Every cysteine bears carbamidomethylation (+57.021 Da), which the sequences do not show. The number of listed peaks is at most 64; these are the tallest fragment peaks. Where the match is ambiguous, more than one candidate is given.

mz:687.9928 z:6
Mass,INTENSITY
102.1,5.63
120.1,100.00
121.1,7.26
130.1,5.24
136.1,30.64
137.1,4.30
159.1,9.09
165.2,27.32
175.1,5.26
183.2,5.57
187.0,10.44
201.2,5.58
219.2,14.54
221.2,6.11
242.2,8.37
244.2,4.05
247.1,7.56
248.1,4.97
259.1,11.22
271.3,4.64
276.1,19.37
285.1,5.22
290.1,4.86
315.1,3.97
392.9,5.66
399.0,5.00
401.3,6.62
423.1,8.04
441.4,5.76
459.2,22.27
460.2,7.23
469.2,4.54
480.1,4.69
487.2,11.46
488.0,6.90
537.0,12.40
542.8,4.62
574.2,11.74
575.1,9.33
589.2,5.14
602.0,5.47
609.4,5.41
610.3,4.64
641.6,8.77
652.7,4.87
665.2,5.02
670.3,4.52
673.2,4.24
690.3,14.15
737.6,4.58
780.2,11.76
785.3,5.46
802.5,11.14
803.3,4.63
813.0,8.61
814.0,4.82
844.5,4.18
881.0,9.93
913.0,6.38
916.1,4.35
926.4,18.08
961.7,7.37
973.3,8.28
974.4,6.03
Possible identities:
  FQGEYGSDPEERPPNLKRPEDYEAVFVGNIDDHFR, probability 90%
Chemical formula: C183H264N50O60
Monoisotopic mass: 4121.9144 Da
Mass error: -0.3 ppm
Matched intensity: 44%
Bond coverage: 7 of 34
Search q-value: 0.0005
Precursor neutral mass: 4121.913 Da
Residues whose order the peaks leave open: F1-Q2, G3-F26, G28-N29, I30-D31, H33-F34
Identified fragments: 120.1 imm. F, 136.1 imm. Y, 175.1 y1, 259.1 b2-NH3, 276.1 b2, 315.1 b3-H2O, 459.2 y3, 460.2 y3 13C, 487.2 y8++, 537.0 y9++, 574.2 y4, 665.2 b6-NH3, 802.5 y6, 803.3 y6 13C, 973.3 y8, 974.4 y8 13C

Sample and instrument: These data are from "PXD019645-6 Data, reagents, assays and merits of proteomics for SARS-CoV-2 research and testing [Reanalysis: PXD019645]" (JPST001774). Cleavage enzyme: trypsin. Data acquired on Orbitrap Fusion Lumos. Fragment masses are of low resolution, good to about 0.5 m/z.